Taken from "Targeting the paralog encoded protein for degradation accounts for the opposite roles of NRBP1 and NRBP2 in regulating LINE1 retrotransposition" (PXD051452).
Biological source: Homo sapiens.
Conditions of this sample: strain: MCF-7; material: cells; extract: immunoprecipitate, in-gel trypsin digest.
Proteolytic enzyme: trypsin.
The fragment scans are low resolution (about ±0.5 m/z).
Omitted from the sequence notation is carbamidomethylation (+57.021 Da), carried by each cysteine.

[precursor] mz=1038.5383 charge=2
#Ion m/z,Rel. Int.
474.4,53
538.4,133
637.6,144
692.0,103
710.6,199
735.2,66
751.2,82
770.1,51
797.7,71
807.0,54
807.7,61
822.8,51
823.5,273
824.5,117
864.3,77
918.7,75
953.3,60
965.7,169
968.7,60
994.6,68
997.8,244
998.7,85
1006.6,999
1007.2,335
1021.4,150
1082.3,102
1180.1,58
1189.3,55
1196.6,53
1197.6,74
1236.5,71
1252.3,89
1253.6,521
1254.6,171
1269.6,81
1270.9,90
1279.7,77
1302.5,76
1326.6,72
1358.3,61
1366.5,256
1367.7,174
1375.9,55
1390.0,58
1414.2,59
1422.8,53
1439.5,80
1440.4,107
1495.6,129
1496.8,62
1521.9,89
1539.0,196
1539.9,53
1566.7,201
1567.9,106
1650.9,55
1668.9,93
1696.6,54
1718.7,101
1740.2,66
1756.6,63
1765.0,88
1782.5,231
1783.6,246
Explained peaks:
mz,ion
538.4,y4
637.6,y5
1082.3,y9
1196.6,y10
1253.6,y11
1366.5,y12
1495.6,y13
1566.7,y14
710.6,b6
823.5,b7
994.6,b9
1269.6,b11
1326.6,b12
1439.5,b13
1539.0,b14
770.1,b14(2+)
965.7,b17(2+)
1236.5,y11-NH3
1422.8,b13-NH3
1521.9,b14-NH3
1650.9,b15-NH3
1765.0,b16-H2O
824.5,b7+i
1254.6,y11+i
1496.8,y13+i
1539.9,b14+i
1567.9,y14+i
Leading candidate: [Delta:H(2)C(2)]-LKLEAELGNM[Oxidation]QGLVEDFK
Conf.: probable
Alternatives: none in contention
Monoisotopic mass: 2075.0609 Da
Error: +0.6 ppm
Cleavages seen: 11 of 17
Species: Homo sapiens
Observed mass: 2075.062 Da
Order taken from the database: L1-E4, M10-Q11, E15-F17